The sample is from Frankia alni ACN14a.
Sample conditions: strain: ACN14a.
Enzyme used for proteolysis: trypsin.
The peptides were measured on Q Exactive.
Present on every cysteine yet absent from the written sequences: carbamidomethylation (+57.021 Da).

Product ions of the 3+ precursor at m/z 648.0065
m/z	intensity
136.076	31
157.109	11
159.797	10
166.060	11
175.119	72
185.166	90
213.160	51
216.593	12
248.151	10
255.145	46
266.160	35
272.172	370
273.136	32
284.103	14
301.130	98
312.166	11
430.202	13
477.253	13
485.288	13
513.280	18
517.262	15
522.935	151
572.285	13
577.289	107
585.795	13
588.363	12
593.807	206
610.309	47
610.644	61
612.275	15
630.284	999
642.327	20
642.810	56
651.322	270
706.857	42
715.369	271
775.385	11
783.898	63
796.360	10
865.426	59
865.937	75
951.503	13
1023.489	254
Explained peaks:
- 136.076: immonium Y
- 157.109: y1-H2O
- 175.119: y1
- 185.166: a2
- 213.160: b2
- 485.288: a4
- 513.280: b4
- 522.935: y14^3+
- 577.289: y15^3+
- 593.807: y11^2+
- 610.309: y16^3+
- 610.644: y16^3+ M+1
- 642.327: precursor-NH3^3+
- 642.810: y12-NH3^2+
- 651.322: y12^2+
- 706.857: y13-NH3^2+
- 715.369: y13^2+
- 775.385: y14-NH3^2+
- 783.898: y14^2+
- 865.426: y15^2+
Possible sequences: {"IVYHKDGASTHSFRPAR": "90%"}
Modifications: none
Monoisotopic mass: 1940.9969 Da
Precursor mass error: +0.4 ppm
Bonds covered: 7 of 16
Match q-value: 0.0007
Species: Frankia alni
Stretches of unproven order: G7-A16